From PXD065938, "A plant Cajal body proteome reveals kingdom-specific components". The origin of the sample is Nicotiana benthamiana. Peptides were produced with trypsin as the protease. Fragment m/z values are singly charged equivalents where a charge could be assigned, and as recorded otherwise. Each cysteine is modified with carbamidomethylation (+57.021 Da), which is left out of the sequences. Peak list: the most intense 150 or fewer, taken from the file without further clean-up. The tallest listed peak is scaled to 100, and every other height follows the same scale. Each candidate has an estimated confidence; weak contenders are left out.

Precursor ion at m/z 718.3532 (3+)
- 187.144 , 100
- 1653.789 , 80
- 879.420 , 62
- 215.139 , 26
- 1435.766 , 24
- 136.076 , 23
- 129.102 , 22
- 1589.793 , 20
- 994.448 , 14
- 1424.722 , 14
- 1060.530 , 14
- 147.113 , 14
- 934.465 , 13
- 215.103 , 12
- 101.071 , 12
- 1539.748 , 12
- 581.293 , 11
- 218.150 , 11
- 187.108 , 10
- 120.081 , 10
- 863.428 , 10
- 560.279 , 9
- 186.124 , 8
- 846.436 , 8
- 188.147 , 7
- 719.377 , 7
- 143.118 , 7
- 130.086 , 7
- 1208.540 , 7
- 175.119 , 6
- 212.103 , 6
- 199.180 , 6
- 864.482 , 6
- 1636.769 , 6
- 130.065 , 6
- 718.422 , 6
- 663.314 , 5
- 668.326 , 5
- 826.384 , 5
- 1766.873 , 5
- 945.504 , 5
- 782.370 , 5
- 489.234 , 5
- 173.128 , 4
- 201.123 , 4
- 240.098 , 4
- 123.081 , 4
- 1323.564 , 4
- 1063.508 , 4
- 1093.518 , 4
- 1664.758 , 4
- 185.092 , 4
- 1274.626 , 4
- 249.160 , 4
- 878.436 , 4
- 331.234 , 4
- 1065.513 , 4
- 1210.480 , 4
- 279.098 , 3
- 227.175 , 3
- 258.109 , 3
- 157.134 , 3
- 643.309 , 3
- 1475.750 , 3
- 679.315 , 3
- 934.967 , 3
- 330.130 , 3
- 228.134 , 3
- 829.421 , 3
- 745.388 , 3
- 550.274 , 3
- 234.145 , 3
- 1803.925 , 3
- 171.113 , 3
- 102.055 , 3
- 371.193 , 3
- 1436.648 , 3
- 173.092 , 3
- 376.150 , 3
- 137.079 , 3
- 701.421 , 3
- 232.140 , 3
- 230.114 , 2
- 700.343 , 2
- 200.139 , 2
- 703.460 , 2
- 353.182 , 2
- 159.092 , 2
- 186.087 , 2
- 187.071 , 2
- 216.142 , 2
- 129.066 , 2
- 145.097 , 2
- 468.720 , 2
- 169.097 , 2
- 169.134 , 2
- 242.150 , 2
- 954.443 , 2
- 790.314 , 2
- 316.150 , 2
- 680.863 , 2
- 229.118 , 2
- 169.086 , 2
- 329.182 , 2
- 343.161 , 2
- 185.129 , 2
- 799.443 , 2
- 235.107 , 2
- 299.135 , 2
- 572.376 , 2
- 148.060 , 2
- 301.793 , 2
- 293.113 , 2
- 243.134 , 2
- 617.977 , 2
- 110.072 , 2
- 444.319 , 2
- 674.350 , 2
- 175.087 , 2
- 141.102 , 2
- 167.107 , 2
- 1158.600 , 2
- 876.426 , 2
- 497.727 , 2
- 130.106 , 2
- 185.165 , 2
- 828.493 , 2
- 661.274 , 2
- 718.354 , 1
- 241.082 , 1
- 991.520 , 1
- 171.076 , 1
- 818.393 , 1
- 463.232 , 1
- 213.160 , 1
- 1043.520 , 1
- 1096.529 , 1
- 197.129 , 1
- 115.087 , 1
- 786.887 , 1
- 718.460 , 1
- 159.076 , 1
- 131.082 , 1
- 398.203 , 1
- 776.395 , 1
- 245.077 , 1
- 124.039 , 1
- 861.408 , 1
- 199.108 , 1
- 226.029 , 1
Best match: GKPDYLATVDVDPNSPSYSK (confidence 99%)
Modified residues: none
Elemental formula: C95H145N23O34
Matched intensity: 28%
Backbone bonds with an ion: 15 of 19
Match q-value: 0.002
Observed mass: 2152.038 Da
Residues whose order the peaks leave open: G1-K2, P3-D4, Y5-L6, P16-S17
Matched peaks:
129.102	y1-18
130.086	y1-17
130.106	y1-18+i
136.076	immonium Y
137.079	immonium Y+i
147.113	y1
169.097	b2-17
186.124	b2
199.108	y3^2
234.145	y2
299.135	int PNS
316.150	int TVD
330.130	int DVD
376.150	int PDY
398.203	b4
489.234	int PDYL
497.727	y9^2
581.293	y5
668.326	y6
674.350	b6
718.354	p^3
745.388	b7
782.370	y7
786.887	b15^2
846.436	b8
861.408	y8-18
879.420	y8
945.504	b9
994.448	y9
1060.530	b10
1093.518	y10
1208.540	y11
1274.626	b12